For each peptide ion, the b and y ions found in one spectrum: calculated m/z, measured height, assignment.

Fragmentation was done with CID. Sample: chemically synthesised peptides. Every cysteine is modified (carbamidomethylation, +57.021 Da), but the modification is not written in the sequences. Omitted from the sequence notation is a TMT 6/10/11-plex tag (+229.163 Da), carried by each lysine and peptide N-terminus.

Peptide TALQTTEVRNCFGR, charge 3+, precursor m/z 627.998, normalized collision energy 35
232.140	1	y2
331.218	3	b1
379.209	2	y3
402.255	9	b2
405.195	8	y6++
454.730	100	y7++
515.339	14	b3
519.251	2	y8++
539.240	5	y4
569.775	3	y9++
615.356	13	b9++
620.299	2	y10++
643.398	11	b4
653.282	12	y5
672.378	5	b10++
684.328	4	y11++
740.870	6	y12++
744.445	7	b5
752.393	9	b11++
776.388	13	y13++
809.384	1	y6
825.927	4	b12++
845.493	7	b6
854.438	26	b13++
908.452	1	y7
974.536	22	b7
1073.604	1	b8

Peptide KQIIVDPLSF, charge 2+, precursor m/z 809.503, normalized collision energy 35
463.255	7	y4
520.865	4	b5++
578.282	100	y5
587.428	1	b1
626.905	3	b7++
683.447	15	b8++
715.487	1	b2
726.963	11	b9++
828.571	2	b3
941.655	3	b4
1040.723	5	b5
1155.750	13	b6

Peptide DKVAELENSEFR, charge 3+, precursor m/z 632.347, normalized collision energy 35
322.187	70	y2
345.197	18	b1
351.731	14	b2++
401.265	18	b3++
436.784	22	b4++
451.230	2	y3
501.305	66	b5++
538.262	4	y4
557.847	35	b6++
597.293	1	y10++
622.369	41	b7++
652.305	17	y5
679.390	28	b8++
722.906	35	b9++
775.922	44	y11++
781.348	16	y6
787.427	100	b10++
801.523	3	b3
860.962	25	b11++
872.561	4	b4
894.432	22	y7
1001.603	2	b5
1023.474	8	y8
1094.511	10	y9
1114.687	1	b6
1193.580	2	y10

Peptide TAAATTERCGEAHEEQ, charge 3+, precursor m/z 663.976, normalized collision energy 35
473.292	2	b3
516.288	9	b8++
542.221	7	y4
544.329	2	b4
558.230	5	y9++
596.303	9	b9++
613.258	7	y5
624.814	7	b10++
645.377	5	b5
689.335	80	b11++
724.854	100	b12++
793.383	91	b13++
794.836	16	y14++
857.904	41	b14++
875.467	5	b7
922.426	11	b15++

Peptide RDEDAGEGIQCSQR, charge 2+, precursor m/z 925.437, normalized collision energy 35
386.271	6	b1
501.298	16	b2
550.240	2	y4
630.341	5	b3
650.820	2	b10++
678.299	2	y5
745.368	83	b4
774.352	1	b12++
791.383	2	y6
816.405	3	b5
838.381	8	b13++
848.404	33	y7
873.426	3	b6
977.447	1	y8
1002.469	17	b7
1034.468	5	y9
1059.490	2	b8
1105.505	100	y10
1172.574	2	b9
1220.532	11	y11
1300.633	2	b10
1349.575	12	y12
1464.602	7	y13
1675.754	4	b13

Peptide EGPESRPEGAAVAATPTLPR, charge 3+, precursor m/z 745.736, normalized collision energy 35
272.172	4	y2
359.213	15	b1
385.256	2	y3
416.234	8	b2
463.277	2	y9++
486.303	2	y4
491.761	4	b7++
513.287	6	b3
534.314	1	y11++
562.825	2	y12++
584.793	7	b9++
627.346	2	y13++
642.330	81	b4
655.831	15	b11++
675.872	1	y14++
684.404	13	y6
705.365	24	b12++
729.362	9	b5
753.923	3	y15++
755.441	14	y7
776.402	20	b14++
797.439	100	y16++
826.926	57	b15++
861.960	1	y17++
875.452	2	b16++
885.463	3	b6
925.547	24	y9
938.997	34	y19++
982.516	2	b7
996.584	8	y10
1031.044	11	b19++
1067.621	3	y11
1111.558	1	b8
1124.642	26	y12
1253.685	1	y13
1350.738	23	y14
1409.722	1	b12
1652.844	2	b15

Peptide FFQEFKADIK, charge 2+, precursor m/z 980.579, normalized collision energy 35
376.276	20	y1
377.239	12	b1
489.360	86	y2
516.845	2	y5++
524.307	9	b2
590.379	8	y6++
604.387	8	y3
643.371	5	b6++
652.366	13	b3
654.900	3	y7++
675.424	13	y4
678.889	4	b7++
718.929	5	y8++
736.403	62	b8++
781.408	24	b4
792.945	25	b9++
928.477	11	b5
1032.682	11	y5
1179.750	22	y6
1285.734	18	b6
1308.793	10	y7
1356.772	12	b7
1436.851	6	y8
1471.799	100	b8
1583.920	11	y9
1584.883	19	b9

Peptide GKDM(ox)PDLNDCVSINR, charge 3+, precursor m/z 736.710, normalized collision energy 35
380.242	100	b3++
453.760	6	b4++
559.799	33	b6++
748.377	22	y6
860.426	6	b11++
863.404	6	y7
1017.505	6	b14++
1090.531	28	y9
1449.646	11	y12

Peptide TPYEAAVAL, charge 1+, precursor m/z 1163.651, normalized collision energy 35
331.218	2	b1
591.334	4	b3
720.377	28	b4
791.414	32	b5
833.440	7	y8
862.451	77	b6
961.519	100	b7
1032.556	77	b8

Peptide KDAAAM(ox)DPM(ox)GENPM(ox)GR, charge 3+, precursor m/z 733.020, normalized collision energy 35
351.731	14	b2++
422.768	3	b4++
458.287	6	b5++
510.716	6	y9++
531.805	3	b6++
589.318	100	b7++
711.362	8	b9++
804.394	3	b11++
861.416	6	b12++
1020.424	28	y9